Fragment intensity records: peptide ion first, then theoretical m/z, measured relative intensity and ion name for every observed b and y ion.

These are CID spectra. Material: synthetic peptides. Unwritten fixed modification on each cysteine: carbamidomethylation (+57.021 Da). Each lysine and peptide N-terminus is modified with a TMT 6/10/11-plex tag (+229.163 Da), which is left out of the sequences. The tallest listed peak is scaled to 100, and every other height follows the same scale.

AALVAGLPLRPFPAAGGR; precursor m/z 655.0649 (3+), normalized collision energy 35
301.207 5 b1
338.182 2 y7^2
360.199 1 y4
372.244 9 b2
431.236 2 y5
464.759 66 y9^2
485.328 23 b3
521.301 4 y10^2
528.289 8 y6
569.828 46 y11^2
584.397 37 b4
596.392 4 b10^2
626.370 13 y12^2
644.919 4 b11^2
675.357 2 y7
690.399 15 y14^2
712.456 91 b6
718.453 2 b12^2
739.933 19 y15^2
766.979 2 b13^2
772.410 10 y8
796.475 13 y16^2
802.498 1 b14^2
825.540 100 b7
831.994 22 y17^2
838.016 1 b15^2
866.527 2 b16^2
895.038 25 b17^2
922.592 4 b8
928.511 48 y9
1035.676 24 b9
1041.595 3 y10
1138.648 11 y11

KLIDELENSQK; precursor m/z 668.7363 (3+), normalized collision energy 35
294.218 4 b1^2
350.760 10 b2^2
376.276 12 y1
407.302 12 b3^2
464.815 100 b4^2
504.334 10 y2
529.337 47 b5^2
585.879 20 b6^2
587.428 3 b1
591.366 16 y3
650.400 24 b7^2
700.512 1 b2
705.409 22 y4
707.421 30 b8^2
750.937 16 b9^2
813.596 2 b3
814.967 6 b10^2
834.452 14 y5
928.623 4 b4
947.536 6 y6
1057.666 3 b5
1076.578 14 y7
1170.750 2 b6
1191.605 4 y8
1299.792 2 b7

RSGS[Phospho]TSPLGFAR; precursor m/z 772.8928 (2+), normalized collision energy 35
246.156 3 y2
374.211 2 y7^2
386.271 30 b1
393.224 8 y3
424.735 2 y8^2
443.205 5 b6^2
450.246 14 y4
473.303 28 b2
508.234 6 y9^2
530.325 40 b3
536.745 5 y10^2
548.273 10 b8^2
563.330 9 y5
576.784 5 b9^2
580.261 9 y11^2
650.318 16 b10^2
660.383 100 y6
685.837 36 b11^2
697.323 22 b4
747.415 66 y7
798.371 6 b5
848.462 55 y8
885.403 14 b6
982.456 3 b7
1015.461 14 y9
1072.482 18 y10
1095.540 12 b8
1152.561 3 b9
1159.514 19 y11
1299.630 6 b10
1370.667 18 b11

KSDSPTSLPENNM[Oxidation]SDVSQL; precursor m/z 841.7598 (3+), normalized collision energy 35
294.218 1 b1^2
347.193 2 y3
395.247 3 b3^2
438.763 2 b4^2
537.813 5 b6^2
581.329 11 b7^2
587.428 2 b1
637.871 100 b8^2
648.320 2 y6
674.460 1 b2
686.398 2 b9^2
750.919 6 b10^2
789.487 4 b3
795.355 1 y7
807.941 10 b11^2
864.962 4 b12^2
909.398 2 y8
938.480 6 b13^2
973.572 1 b5
981.996 4 b14^2
1023.441 2 y9
1039.509 9 b15^2
1089.043 39 b16^2
1132.559 6 b17^2
1196.589 2 b18^2
1249.536 21 y11

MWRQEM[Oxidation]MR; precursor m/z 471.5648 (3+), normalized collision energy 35
352.199 100 b3^2
480.750 100 b5^2
554.267 50 b6^2
619.788 50 b7^2

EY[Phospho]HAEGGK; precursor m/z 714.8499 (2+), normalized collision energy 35
310.184 1 y4^2
359.213 31 b1
376.276 36 y1
414.232 2 y6^2
433.297 21 y2
470.194 1 b5^2
490.319 100 y3
527.216 8 b7^2
535.747 11 y7^2
602.242 38 b2
619.361 58 y4
690.398 63 y5
739.301 39 b3
810.339 35 b4
827.457 42 y6
939.381 91 b5
996.403 17 b6
1053.424 20 b7
1070.487 32 y7

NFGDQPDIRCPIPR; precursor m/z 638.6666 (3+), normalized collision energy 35
272.172 3 y2
344.213 3 b1
456.266 100 y7^2
482.309 6 y4
491.282 2 b2
513.779 8 y8^2
548.303 2 b3
562.306 4 y9^2
626.335 66 y10^2
642.339 3 y5
663.330 66 b4
712.359 1 y12^2
716.846 3 b10^2
765.372 1 b11^2
785.893 3 y13^2
791.389 6 b5
798.440 6 y6
821.914 10 b12^2
870.440 2 b13^2
1003.468 41 b7

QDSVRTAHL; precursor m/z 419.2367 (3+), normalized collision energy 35
132.102 4 y1
269.161 3 y2
340.198 2 y3
358.229 2 b1
392.227 51 y7^2
408.232 5 b5^2
441.246 2 y4
458.756 6 b6^2
473.256 36 b2
494.275 73 b7^2
560.288 2 b3
562.804 100 b8^2